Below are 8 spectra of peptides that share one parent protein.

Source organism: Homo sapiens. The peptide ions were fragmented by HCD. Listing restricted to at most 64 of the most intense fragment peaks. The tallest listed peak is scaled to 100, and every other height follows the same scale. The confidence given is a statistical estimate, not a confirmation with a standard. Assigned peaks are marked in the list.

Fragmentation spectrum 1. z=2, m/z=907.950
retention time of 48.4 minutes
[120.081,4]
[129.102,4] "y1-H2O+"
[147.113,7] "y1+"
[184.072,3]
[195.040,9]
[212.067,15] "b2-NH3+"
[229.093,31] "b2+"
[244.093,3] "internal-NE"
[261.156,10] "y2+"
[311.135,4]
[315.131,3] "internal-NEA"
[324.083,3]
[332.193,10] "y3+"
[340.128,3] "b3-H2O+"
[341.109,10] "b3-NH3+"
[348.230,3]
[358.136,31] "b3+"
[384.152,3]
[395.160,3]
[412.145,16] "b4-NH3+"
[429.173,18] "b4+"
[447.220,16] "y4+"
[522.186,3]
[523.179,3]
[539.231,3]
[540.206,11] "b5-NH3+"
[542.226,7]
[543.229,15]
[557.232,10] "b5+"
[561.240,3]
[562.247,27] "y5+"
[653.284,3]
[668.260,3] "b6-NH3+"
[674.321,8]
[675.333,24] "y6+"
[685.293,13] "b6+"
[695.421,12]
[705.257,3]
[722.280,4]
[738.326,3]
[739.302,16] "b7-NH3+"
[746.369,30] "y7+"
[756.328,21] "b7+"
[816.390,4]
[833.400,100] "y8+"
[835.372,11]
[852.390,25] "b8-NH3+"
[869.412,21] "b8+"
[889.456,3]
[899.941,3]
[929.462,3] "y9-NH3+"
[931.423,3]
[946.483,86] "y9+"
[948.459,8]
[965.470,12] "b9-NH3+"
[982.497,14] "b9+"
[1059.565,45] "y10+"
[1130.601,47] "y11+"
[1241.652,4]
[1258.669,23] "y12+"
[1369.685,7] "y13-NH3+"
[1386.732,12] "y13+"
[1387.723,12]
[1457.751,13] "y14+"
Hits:
1) NNEAQQAIISALDDANK | confident

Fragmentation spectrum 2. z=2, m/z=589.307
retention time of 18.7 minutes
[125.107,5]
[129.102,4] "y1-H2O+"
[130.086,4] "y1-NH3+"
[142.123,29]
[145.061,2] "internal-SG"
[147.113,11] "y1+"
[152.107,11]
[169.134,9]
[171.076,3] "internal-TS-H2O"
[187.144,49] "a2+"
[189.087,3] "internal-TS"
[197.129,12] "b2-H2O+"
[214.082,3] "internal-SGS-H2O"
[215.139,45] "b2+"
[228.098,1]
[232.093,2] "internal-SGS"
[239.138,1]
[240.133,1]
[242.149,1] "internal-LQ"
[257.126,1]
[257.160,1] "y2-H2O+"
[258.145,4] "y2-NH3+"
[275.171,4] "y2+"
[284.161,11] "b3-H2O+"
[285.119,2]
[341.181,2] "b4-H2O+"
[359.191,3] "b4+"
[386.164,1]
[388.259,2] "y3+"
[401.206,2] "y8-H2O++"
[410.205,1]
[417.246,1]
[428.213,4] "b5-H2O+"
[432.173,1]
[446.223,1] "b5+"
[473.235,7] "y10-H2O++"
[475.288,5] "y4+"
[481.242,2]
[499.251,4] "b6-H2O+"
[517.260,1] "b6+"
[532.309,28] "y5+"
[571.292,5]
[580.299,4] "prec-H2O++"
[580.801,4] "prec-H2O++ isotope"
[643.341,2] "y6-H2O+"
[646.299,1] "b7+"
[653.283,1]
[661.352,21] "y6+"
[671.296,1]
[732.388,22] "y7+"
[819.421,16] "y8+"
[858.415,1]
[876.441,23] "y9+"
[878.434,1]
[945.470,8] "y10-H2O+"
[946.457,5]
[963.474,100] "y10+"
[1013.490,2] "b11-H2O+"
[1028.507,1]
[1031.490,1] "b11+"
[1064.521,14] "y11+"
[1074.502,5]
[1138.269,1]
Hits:
1) LTSGSAEGSLQK | confident

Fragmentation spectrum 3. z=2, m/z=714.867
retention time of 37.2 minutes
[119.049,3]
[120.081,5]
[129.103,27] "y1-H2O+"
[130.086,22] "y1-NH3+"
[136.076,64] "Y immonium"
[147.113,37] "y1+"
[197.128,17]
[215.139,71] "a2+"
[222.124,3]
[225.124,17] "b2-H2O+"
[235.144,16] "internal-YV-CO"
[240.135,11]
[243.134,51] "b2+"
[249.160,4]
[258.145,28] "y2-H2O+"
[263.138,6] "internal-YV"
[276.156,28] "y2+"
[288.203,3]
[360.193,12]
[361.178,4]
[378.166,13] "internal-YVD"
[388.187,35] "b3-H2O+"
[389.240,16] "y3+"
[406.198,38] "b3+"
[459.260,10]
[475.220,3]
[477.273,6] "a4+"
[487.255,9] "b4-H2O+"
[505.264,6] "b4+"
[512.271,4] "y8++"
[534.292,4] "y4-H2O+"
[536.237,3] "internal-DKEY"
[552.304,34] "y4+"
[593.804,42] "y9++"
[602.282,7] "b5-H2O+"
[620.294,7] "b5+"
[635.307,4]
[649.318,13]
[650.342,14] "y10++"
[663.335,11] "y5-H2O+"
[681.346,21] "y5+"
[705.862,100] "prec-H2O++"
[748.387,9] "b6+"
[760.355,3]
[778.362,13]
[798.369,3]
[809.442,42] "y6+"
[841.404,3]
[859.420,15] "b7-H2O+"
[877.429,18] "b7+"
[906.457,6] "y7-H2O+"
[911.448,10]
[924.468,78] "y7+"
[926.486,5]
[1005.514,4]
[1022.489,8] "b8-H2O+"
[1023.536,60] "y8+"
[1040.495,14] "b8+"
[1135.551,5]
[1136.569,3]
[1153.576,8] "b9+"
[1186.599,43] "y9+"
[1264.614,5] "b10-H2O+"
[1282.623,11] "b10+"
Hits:
1) ELYVDKEYLEK | confident

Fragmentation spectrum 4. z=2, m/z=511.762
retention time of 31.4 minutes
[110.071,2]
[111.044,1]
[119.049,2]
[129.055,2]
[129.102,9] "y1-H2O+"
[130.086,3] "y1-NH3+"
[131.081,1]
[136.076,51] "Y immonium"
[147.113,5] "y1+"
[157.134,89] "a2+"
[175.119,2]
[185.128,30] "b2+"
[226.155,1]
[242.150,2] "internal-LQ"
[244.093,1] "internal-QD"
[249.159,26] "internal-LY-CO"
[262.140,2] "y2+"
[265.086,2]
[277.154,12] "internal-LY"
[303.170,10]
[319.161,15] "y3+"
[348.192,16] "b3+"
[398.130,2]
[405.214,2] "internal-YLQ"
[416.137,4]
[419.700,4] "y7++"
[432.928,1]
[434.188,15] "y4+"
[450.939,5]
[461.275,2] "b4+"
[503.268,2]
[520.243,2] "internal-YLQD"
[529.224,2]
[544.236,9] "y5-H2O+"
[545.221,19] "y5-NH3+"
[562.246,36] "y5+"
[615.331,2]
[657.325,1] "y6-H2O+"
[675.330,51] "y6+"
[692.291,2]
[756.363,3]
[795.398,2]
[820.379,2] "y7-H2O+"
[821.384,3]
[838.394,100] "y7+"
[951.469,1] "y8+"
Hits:
1) ALYLQDGDK | confident

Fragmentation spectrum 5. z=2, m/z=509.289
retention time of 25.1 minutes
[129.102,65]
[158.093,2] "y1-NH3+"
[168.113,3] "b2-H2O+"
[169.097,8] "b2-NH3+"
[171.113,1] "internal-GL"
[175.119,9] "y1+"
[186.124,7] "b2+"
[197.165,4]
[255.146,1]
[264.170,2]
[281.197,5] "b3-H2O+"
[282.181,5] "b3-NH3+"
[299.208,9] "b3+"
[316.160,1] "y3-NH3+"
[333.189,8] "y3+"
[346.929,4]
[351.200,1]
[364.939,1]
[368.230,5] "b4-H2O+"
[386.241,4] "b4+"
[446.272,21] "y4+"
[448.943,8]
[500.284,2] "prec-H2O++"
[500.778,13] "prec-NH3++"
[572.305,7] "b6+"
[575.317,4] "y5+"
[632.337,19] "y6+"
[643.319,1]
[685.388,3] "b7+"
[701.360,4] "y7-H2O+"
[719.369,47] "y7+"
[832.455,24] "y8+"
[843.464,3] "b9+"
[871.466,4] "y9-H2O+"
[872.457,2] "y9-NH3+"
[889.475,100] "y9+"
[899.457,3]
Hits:
1) KGLSGELGTR | confident

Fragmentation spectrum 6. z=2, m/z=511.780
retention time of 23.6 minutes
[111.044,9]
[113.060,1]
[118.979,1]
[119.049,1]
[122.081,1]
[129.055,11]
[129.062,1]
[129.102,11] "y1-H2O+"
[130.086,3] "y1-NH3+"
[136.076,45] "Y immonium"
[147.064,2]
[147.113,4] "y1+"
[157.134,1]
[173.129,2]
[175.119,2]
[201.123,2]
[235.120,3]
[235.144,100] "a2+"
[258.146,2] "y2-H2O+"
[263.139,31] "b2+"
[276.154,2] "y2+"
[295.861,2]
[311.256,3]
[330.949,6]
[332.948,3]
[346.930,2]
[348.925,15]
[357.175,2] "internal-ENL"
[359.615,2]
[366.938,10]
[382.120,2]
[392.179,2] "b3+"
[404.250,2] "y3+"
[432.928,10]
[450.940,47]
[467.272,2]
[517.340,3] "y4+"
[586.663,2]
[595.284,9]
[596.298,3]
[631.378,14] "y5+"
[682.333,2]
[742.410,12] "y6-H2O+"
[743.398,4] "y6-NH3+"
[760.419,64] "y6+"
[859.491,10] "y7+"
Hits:
1) YVENLKEK | confident

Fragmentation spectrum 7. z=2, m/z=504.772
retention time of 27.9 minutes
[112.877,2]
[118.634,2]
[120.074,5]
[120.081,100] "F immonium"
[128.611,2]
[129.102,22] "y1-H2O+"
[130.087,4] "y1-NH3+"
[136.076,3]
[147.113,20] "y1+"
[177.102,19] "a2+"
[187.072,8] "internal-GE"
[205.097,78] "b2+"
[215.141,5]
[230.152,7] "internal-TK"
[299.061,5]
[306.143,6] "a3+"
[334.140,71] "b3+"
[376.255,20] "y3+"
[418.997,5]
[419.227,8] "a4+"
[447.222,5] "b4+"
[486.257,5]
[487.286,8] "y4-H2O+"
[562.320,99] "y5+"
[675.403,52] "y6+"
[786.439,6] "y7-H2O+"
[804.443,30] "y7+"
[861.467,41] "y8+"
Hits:
1) FGEIGETKK | confident

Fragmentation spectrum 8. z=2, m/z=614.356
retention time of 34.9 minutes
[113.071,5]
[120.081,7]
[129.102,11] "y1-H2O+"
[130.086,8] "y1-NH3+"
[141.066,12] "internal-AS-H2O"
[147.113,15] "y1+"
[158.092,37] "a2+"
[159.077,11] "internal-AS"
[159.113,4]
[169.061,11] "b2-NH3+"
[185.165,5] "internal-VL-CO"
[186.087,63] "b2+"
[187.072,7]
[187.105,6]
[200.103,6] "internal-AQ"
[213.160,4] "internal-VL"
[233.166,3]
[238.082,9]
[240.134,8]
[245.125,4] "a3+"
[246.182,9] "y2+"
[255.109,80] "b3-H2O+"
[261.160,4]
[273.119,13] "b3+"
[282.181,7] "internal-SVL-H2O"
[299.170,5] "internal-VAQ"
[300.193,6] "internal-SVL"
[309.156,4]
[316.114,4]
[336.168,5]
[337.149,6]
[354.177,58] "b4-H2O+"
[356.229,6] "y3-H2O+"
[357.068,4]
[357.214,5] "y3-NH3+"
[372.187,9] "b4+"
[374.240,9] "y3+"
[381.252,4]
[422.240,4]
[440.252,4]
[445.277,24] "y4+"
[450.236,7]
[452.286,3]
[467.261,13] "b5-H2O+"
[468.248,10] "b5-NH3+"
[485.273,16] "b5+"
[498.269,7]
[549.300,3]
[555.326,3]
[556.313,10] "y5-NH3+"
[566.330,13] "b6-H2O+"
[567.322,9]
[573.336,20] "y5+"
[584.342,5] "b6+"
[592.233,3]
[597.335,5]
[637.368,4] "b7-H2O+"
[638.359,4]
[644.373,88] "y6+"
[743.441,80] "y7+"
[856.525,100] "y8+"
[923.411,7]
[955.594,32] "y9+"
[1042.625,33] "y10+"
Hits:
1) NASVLVAQAQVK | confident

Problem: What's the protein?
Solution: Outer dynein arm-docking complex subunit 4 (ODAD4, Q96NG3).

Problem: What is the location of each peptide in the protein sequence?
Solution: ALYLQDGDK (39-47), ELYVDKEYLEK (193-203), LTSGSAEGSLQK (285-296), NASVLVAQAQVK (438-449), NNEAQQAIISALDDANK (472-488), YVENLKEK (499-506), KGLSGELGTR (583-592), FGEIGETKK (654-662).

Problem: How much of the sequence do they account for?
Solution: 13% of the sequence (88 out of 672 residues).